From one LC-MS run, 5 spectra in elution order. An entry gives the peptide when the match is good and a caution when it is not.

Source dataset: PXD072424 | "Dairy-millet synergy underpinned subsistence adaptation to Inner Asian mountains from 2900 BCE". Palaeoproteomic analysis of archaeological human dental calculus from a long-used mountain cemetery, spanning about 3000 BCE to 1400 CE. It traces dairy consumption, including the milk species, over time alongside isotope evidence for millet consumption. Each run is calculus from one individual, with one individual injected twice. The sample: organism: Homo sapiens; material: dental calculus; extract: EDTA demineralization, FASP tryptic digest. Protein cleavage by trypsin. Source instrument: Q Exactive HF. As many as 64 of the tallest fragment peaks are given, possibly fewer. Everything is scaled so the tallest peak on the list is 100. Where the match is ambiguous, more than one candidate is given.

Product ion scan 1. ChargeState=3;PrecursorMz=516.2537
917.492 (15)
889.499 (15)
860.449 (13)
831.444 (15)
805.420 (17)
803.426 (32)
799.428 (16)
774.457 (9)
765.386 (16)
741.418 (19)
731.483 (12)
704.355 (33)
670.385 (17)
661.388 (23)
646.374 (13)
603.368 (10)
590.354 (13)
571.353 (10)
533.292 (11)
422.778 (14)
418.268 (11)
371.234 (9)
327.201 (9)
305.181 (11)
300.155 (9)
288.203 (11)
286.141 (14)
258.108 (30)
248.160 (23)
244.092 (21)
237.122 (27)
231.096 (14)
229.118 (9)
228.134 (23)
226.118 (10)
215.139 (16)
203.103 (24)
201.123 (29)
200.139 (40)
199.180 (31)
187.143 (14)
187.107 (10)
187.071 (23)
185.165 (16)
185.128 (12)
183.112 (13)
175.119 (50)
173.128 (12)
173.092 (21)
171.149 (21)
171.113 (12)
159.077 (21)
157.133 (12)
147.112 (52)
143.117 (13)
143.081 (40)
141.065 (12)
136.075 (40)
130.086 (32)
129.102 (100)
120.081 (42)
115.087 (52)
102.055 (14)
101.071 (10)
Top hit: AAGDAAGADKWDSLAK (probable)
Formula: C66H103N19O24
Precursor error: -2.0 ppm
Matched intensity: 27%
Measured neutral mass: 1545.739 Da
Residues the ladder does not order: G3-W11, S13-A15
Identified fragments:
115.087 → a2+
129.102 → y1-H2O+
130.086 → y1-NH3+
143.081 → b2+
147.112 → y1+
200.139 → y2-H2O+
201.123 → y2-NH3+
418.268 → y4+
533.292 → y5+

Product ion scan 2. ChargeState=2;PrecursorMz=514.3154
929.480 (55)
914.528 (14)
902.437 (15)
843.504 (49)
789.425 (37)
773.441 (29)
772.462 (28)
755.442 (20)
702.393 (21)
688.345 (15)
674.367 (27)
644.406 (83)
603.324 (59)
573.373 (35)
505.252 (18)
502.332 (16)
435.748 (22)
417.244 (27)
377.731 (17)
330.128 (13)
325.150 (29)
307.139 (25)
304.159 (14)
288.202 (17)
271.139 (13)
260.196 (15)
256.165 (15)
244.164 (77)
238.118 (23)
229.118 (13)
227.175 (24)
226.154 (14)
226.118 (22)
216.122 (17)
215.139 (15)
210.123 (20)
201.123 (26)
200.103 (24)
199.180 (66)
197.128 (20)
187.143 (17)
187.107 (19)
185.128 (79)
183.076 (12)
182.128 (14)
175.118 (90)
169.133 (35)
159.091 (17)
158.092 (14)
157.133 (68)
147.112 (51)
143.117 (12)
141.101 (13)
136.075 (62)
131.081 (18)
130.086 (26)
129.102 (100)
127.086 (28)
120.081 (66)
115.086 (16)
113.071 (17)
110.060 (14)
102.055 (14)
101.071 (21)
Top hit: LAAQAATLLR (confident)
Formula: C45H82N14O13
Precursor error: -2.3 ppm
Matched intensity: 30%
Measured neutral mass: 1026.616 Da
Residues the ladder does not order: T7-L8
Identified fragments:
101.071 → immonium Q
157.133 → a2+
158.092 → y1-NH3+
175.118 → y1+
185.128 → b2+
256.165 → b3+
271.139 → AAQ internal
288.202 → y2+
377.731 → y7-H2O++
502.332 → y4+
573.373 → y5+
644.406 → y6+
755.442 → y7-NH3+
772.462 → y7+
843.504 → y8+
914.528 → y9+

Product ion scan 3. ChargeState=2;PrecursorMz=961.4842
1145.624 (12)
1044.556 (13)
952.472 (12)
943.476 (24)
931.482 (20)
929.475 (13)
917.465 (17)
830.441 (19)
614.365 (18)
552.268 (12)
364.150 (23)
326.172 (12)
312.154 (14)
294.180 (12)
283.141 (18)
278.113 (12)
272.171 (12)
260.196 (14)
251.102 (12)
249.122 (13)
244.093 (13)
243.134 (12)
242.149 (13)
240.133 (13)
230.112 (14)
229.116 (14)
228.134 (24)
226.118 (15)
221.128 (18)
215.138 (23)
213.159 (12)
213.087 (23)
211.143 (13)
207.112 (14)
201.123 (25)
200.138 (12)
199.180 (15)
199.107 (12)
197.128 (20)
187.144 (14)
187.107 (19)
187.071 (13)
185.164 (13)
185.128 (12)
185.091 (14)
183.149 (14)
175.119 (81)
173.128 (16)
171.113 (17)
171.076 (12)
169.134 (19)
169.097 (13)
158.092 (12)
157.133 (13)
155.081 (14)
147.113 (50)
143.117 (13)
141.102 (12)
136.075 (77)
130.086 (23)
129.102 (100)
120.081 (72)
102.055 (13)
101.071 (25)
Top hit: unidentified
Measured neutral mass: 1920.954 Da

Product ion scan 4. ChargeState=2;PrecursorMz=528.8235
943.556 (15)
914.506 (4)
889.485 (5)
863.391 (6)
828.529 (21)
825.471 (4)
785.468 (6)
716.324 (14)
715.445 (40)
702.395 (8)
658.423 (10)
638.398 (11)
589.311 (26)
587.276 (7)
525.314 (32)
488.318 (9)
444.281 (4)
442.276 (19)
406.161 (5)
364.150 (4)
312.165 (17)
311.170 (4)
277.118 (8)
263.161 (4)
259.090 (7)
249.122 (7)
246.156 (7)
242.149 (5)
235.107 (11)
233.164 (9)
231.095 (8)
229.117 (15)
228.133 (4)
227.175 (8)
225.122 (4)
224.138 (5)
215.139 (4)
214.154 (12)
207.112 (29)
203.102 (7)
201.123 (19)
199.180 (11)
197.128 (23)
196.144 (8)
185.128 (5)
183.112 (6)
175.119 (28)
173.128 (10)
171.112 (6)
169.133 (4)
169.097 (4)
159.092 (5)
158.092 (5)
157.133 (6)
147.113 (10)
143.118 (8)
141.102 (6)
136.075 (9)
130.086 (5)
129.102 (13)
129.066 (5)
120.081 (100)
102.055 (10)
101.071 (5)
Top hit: IDIGGISLIR (probable)
Formula: C47H85N13O14
Precursor error: -1.4 ppm
Matched intensity: 22%
Measured neutral mass: 1055.632 Da
Residues the ladder does not order: G5-I6, S7-I9
Identified fragments:
158.092 → y1-NH3+
175.119 → y1+
201.123 → a2+
228.133 → IGG internal
229.117 → b2+
488.318 → y4+
658.423 → y6+
715.445 → y7+
828.529 → y8+
943.556 → y9+

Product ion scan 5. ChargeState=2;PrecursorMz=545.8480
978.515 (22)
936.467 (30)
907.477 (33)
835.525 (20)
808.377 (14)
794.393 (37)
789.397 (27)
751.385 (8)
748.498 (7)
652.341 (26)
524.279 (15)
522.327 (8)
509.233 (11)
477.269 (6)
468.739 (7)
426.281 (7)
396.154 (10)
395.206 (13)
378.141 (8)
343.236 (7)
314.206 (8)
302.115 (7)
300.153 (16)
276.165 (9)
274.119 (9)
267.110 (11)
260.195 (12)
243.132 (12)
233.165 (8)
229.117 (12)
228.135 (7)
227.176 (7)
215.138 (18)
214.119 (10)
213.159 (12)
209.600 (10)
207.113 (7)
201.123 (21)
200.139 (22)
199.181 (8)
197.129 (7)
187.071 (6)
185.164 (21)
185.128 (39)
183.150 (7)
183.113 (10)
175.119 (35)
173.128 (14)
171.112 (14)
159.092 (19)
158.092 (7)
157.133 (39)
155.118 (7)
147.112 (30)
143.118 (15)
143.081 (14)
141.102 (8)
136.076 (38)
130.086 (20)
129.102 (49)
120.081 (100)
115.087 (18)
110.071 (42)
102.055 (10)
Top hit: AAISLIYVIK (probable)
Formula: C53H91N11O13
Precursor error: +1.5 ppm
Matched intensity: 19%
Measured neutral mass: 1089.681 Da
Residues the ladder does not order: Y7-V8
Identified fragments:
115.087 → a2+
129.102 → y1-H2O+
130.086 → y1-NH3+
136.076 → immonium Y
143.081 → b2+
147.112 → y1+
260.195 → y2+
522.327 → y4+
748.498 → y6+
835.525 → y7+